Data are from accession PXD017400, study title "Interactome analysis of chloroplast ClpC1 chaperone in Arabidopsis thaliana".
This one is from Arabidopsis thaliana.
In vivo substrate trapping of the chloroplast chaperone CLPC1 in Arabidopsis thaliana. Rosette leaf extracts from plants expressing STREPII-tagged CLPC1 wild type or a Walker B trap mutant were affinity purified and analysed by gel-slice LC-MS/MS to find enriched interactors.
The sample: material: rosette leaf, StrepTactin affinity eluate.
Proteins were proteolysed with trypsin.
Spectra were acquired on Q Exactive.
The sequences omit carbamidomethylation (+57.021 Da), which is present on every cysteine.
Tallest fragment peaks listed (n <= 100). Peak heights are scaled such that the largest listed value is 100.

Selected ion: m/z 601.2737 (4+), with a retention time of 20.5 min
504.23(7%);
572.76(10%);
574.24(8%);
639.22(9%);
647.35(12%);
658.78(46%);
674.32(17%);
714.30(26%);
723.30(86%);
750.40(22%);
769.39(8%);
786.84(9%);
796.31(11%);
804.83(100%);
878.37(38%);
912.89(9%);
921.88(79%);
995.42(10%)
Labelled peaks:
y(7)^2: 504.23
y(8)^2: 572.76
b(6): 647.35
y(10)^2: 658.78
y(11)-H2O^2: 714.30
y(11)^2: 723.30
y(12)-NH3^2: 796.31
y(12)^2: 804.83
y(13)^2: 878.37
y(14)^2: 921.88
y(15)^2: 995.42
Hits:
1. NKGLFSFYEDGHQECCRVR - 90%
Chemical formula: C102H152N32O32S2; Monoisotopic mass: 2401.0692 Da; Mass error: -1.5 ppm; Backbone bonds with an ion: 8 of 18; Observed mass: 2401.066 Da; Residues the ladder does not order: N1-L4, D10-G11, Q13-R19